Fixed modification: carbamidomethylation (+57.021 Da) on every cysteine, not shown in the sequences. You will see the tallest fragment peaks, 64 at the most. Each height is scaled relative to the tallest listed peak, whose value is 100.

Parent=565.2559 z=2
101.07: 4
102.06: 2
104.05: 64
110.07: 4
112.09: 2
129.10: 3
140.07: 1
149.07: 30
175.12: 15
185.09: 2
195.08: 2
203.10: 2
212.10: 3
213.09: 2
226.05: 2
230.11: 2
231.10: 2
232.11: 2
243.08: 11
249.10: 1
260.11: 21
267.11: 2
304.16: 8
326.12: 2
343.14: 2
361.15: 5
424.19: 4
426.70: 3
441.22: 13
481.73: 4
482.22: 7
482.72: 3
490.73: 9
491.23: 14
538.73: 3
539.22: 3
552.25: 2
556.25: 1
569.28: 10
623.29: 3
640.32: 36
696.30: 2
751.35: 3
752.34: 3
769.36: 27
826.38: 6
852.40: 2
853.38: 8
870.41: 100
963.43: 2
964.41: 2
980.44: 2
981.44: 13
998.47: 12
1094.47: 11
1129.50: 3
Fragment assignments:
immonium Q 101.07
immonium E 102.06
immonium M 104.05
immonium H 110.07
immonium R-NH3 112.09
y(1)+ 175.12
TE-CO internal 203.10
QT-H2O internal 212.10
TE-H2O internal 213.09
QT internal 230.11
TE internal 231.10
a(2)+ 232.11
b(2)-NH3+ 243.08
HE-H2O internal 249.10
b(2)+ 260.11
HE internal 267.11
y(2)+ 304.16
b(3)-H2O+ 343.14
b(3)+ 361.15
y(3)-NH3+ 424.19
y(7)-H2O++ 426.70
y(3)+ 441.22
y(8)-H2O++ 490.73
y(8)-NH3++ 491.23
y(4)-NH3+ 552.25
prec-H2O++ 556.25
y(4)+ 569.28
y(5)-NH3+ 623.29
y(5)+ 640.32
y(6)-H2O+ 751.35
y(6)-NH3+ 752.34
y(6)+ 769.36
y(7)-H2O+ 852.40
y(7)-NH3+ 853.38
y(7)+ 870.41
y(8)-NH3+ 981.44
y(8)+ 998.47
prec+ 1129.50
Candidates:
1. MQTEAQHER | confident, 99%
PTMs: none
Calculated mass: 1128.4982 Da
Precursor mass error: -0.8 ppm
Bond coverage: 8 of 8
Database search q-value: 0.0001
Protein: Serine/threonine-protein kinase TAO3 (TAOK3, Q9H2K8)
Residues: 818-826
Residues whose order the peaks leave open: none

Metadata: The material is from Homo sapiens. Experimental condition: strain: peripheral blood mononuclear cells; material: whole cell lysate; extract: affinity pull-down on immobilised UNC0965 (biotinylated UNC0638). For digestion, trypsin was used. Analysis was carried out on Q Exactive. The software merged each recognised isotope cluster into one peak at charge 1.